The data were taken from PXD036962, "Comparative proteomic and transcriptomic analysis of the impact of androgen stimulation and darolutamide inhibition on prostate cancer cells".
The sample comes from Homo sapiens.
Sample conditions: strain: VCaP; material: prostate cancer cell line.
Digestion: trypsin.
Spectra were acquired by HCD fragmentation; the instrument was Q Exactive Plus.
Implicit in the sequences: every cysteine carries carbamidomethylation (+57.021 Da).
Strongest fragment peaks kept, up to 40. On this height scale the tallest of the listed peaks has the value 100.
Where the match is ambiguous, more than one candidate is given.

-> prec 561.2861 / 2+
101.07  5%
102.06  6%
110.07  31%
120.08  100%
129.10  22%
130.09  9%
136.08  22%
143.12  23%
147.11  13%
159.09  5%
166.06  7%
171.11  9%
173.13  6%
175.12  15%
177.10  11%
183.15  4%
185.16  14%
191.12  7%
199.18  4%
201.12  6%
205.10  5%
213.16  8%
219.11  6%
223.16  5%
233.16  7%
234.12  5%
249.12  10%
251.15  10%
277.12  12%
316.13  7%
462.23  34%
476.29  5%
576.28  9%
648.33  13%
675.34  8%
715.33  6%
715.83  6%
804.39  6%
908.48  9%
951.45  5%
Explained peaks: imm. E at 102.06, imm. F at 120.08, y(1)-H2O at 129.10, y(1)-NH3 at 130.09, a(2) at 143.12, y(1) at 147.11, imm. W at 159.09, b(2) at 171.11, internal-FE-CO at 249.12, internal-FE at 277.12, internal-PW[+31.9898] at 316.13, y(3) at 462.23, y(4) at 576.28, y(5) at 675.34, y(6) at 804.39, y(7) at 951.45
Match: GLFEVNPW[+31.9898]K (very likely, 90%)
PTMs: dioxidation on W8
Precursor error: +2.1 ppm
Explained intensity: 56%
Backbone bonds with an ion: 6 of 8
Taxon: Homo sapiens
Neutral mass: 1120.558 Da
Order taken from the database: G1-L2, P7-W8